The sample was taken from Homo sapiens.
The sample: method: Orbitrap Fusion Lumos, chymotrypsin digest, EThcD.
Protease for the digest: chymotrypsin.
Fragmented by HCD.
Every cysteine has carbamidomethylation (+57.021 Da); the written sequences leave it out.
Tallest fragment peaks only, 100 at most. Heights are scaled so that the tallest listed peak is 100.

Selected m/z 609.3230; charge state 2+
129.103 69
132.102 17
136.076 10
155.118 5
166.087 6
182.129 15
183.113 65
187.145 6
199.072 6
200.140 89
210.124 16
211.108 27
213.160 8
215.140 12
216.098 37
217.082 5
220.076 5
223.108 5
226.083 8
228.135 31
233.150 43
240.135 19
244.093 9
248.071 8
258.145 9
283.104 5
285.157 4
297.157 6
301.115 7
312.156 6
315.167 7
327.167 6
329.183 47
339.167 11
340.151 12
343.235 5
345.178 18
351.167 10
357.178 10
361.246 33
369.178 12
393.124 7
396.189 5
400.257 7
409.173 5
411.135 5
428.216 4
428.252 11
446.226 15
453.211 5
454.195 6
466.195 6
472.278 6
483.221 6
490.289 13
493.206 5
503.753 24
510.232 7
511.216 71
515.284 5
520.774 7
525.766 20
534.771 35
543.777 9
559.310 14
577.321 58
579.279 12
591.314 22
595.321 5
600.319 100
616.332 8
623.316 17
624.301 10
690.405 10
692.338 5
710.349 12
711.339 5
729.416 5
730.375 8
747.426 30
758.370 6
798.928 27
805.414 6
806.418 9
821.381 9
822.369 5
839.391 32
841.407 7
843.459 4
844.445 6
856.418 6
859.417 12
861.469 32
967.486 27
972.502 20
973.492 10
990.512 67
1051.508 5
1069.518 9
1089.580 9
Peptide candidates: {"QVENGLSEKTL": "99%"}
Chemical formula: C51H88N14O20
Calculated monoisotopic mass: 1216.6299 Da
Backbone bonds with an ion: 10 of 10
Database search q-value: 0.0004
Protein match: Plasma serine protease inhibitor (SERPINA5, P05154)
Position in protein: 277-287
Observed mass: 1216.631 Da
Specificity: one end was not made by the enzyme
Peak assignments: 132.102: y1 | 199.072: SE-H2O internal | 200.140: a2 | 210.124: b2-H2O | 211.108: b2-NH3 | 215.140: y2-H2O | 216.098: EN-CO internal | 217.082: SE internal | 226.083: EN-H2O internal | 228.135: b2 | 233.150: y2 | 240.135: EK-H2O internal | 244.093: EN internal | 258.145: EK internal | 283.104: ENG-H2O internal | 285.157: NGL internal | 301.115: ENG internal | 327.167: SEK-H2O internal | 329.183: a3 | 339.167: b3-H2O | 340.151: b3-NH3 | 343.235: y3-H2O | 345.178: SEK internal | 357.178: b3 | 361.246: y3 | 446.226: SEKT internal | 453.211: b4-H2O | 454.195: b4-NH3 | 472.278: y4-H2O | 490.289: y4 | 510.232: b5-H2O | 511.216: b5-NH3 | 534.771: b10-H2O²⁺ | 543.777: b10²⁺ | 559.310: y5-H2O | 577.321: y5 | 600.319: precursor-H2O²⁺ | 623.316: b6-H2O | 624.301: b6-NH3 | 690.405: y6 | 710.349: b7-H2O | 711.339: b7-NH3 | 729.416: y7-H2O | 747.426: y7 | 839.391: b8-H2O | 843.459: y8-H2O | 844.445: y8-NH3 | 861.469: y8 | 967.486: b9-H2O | 972.502: y9-H2O | 973.492: y9-NH3 | 990.512: y9 | 1069.518: b10-NH3 | 1089.580: y10